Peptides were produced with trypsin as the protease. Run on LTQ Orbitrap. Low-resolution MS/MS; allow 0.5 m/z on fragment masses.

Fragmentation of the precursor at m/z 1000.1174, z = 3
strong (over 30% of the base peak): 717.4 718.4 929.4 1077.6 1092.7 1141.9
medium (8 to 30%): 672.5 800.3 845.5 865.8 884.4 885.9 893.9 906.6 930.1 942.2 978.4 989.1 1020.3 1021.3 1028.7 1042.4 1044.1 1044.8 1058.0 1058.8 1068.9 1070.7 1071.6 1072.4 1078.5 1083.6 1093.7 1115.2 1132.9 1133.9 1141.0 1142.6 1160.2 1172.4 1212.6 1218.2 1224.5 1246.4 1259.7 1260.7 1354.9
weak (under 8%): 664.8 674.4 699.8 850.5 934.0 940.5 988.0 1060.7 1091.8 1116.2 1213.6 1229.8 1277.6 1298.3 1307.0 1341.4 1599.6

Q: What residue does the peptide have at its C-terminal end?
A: Arginine, i.e. R.

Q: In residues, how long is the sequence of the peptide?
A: It has 33 residues.

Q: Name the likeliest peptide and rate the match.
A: RAS[Phospho]IGDGFGEAAGPSSDGGGGAAGAQPGGAFLR
Conf.: confident, 98%

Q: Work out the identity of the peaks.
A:
- 672.5: y16++
- 717.4: y7
- 718.4: y7 M+1
- 845.5: y8
- 865.8: y20++
- 884.4: b8
- 929.4: y22++
- 978.4: b22++
- 1028.7: b25-H3PO4++
- 1042.4: b24++ or a10
- 1044.8: y11
- 1058.0: y25++
- 1077.6: b25++
- 1092.7: b26-H3PO4++
- 1141.0: b27-H3PO4++
- 1141.9: b26++
- 1160.2: y27++
- 1172.4: y13
- 1212.6: b12 or y14-NH3
- 1229.8: y14
- 1246.4: y29++
- 1307.0: b31-H3PO4++

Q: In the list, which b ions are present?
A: b8, b22, b25 and b26.